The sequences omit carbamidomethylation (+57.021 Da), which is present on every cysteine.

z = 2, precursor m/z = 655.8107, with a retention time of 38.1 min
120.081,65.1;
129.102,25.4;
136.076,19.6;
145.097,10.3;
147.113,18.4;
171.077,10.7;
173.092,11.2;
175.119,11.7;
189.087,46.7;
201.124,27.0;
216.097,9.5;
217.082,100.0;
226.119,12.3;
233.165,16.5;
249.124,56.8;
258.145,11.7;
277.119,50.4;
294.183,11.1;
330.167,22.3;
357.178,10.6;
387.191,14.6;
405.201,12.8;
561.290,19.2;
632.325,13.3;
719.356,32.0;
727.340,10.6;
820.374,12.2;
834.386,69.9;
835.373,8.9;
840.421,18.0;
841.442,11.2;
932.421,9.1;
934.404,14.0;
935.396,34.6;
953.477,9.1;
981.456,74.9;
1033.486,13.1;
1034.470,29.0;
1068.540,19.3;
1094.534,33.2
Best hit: SELFDSAGVEEK (very strong, 99%)
Formula: C56H87N13O23 | Theoretical neutral mass: 1309.6038 Da | Error: +2.3 ppm | Intensity explained: 58% | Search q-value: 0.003 | Neutral mass: 1309.607 Da
Marked peaks: 147.113 [y1] | 405.201 [y3] | 561.290 [y5] | 632.325 [y6] | 719.356 [y7] | 834.386 [y8] | 981.456 [y9] | 1094.534 [y10] | 217.082 [b2] | 330.167 [b3] | 129.102 [y1-H2O] | 258.145 [y2-H2O] | 387.191 [y3-H2O] | 189.087 [a2] | 216.097 [internal SAG] | 357.178 [internal AGVE] | 120.081 [imm. F]

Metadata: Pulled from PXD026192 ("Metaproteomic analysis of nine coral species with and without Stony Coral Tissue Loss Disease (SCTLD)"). Recorded for this sample: organism: Colpophyllia natans; material: coral nubbin (tissue with skeleton). Digestion of the proteins employed trypsin. The instrument used was Orbitrap Fusion Lumos.